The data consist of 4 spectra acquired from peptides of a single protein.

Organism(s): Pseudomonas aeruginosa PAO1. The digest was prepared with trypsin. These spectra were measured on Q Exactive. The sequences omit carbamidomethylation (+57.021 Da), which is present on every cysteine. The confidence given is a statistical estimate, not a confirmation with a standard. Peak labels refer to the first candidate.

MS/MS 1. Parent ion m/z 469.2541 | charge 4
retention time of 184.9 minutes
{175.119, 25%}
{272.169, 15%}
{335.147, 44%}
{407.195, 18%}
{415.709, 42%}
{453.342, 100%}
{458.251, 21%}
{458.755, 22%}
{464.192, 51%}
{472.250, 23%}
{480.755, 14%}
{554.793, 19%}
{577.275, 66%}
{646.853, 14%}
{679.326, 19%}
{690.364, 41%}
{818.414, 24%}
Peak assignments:
175.119: y1
335.147: y2
464.192: y3
577.275: y4
690.364: y5
818.414: y6
415.709: b8^2
472.250: b9^2
407.195: b8-17^2
Candidate: RKGSTGENLLQLLECR
Reliability: 0.99

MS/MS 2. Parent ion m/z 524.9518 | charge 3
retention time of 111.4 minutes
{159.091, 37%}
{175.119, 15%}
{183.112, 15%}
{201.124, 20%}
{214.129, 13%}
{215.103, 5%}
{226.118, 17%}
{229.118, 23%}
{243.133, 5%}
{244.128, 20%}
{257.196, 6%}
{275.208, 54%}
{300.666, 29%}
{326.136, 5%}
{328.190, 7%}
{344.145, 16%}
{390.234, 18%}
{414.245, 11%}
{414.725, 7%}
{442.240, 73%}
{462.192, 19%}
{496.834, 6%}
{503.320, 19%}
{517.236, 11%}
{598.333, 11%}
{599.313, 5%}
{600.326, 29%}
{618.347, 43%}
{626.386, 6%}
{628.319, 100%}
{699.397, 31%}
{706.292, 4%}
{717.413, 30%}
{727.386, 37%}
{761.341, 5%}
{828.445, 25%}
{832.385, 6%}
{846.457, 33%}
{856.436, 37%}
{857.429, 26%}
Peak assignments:
275.208: y2
390.234: y3
503.320: y4
618.347: y5
717.413: y6
846.457: y7
214.129: b2
442.240: b4
628.319: b5
727.386: b6
856.436: b7
257.196: y2-18
699.397: y6-18
828.445: y7-18
414.725: y7-18^2
414.245: a4
600.326: a5
201.124: internal-VE-28
215.103: internal-VD
229.118: internal-VE
244.128: internal-DK
326.136: internal-EVD-18
344.145: internal-EVD
159.091: immonium W
Candidate: GRVEWVEVDLDKK
Reliability: 0.99

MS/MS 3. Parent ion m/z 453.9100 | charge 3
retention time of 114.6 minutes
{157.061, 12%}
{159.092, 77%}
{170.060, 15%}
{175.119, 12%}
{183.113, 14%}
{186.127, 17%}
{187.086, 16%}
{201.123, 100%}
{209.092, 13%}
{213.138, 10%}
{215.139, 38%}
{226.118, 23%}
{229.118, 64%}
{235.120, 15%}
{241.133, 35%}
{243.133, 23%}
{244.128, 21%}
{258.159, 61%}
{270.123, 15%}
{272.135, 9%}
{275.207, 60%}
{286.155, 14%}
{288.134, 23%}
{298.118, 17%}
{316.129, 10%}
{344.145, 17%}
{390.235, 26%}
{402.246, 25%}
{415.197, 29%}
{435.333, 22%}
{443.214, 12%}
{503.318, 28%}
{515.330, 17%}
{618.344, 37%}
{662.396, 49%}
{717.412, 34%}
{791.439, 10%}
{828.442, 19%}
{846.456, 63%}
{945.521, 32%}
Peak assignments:
275.207: y2
390.235: y3
503.318: y4
618.344: y5
717.412: y6
846.456: y7
945.521: y8
229.118: b2
415.197: b3
828.442: y7-18
201.123: a2
244.128: internal-DK
258.159: internal-WV-28
286.155: internal-WV
288.134: internal-EW-28
298.118: internal-EW-18
316.129: internal-EW
344.145: internal-EVD
443.214: internal-VEVD
159.092: immonium W
Candidate: VEWVEVDLDKK
Reliability: 0.99

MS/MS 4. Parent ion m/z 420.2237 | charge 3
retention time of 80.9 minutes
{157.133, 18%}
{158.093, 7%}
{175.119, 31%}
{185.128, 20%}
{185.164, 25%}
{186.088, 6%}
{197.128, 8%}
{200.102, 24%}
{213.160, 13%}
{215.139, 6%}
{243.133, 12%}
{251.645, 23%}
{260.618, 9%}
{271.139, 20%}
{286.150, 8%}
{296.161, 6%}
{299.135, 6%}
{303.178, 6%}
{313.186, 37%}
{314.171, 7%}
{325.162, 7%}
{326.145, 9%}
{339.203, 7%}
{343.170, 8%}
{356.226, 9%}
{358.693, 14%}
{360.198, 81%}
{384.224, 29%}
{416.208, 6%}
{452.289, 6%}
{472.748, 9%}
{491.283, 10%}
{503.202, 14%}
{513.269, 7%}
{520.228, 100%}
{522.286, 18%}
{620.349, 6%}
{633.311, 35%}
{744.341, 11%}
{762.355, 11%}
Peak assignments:
175.119: y1
303.178: y2
360.198: y3
520.228: y4
260.618: y4^2
633.311: y5
762.355: y6
185.128: b2
313.186: b3
384.224: b4
158.093: y1-17
286.150: y2-17
343.170: y3-17
503.202: y4-17
744.341: y6-18
296.161: b3-17
157.133: a2
356.226: a4
186.088: internal-GQ
200.102: internal-AQ
215.139: internal-LE-28
243.133: internal-LE
271.139: internal-AQA
314.171: internal-ALE
Candidate: IAQALELCGQR
Reliability: 0.99

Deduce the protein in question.
Small ribosomal subunit protein uS4 (rpsD, O52759).

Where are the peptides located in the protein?
RKGSTGENLLQLLECR (82-97), IAQALELCGQR (155-165), GRVEWVEVDLDKK (166-178), VEWVEVDLDKK (168-178).

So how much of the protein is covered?
40 of 206 residues covered (19%).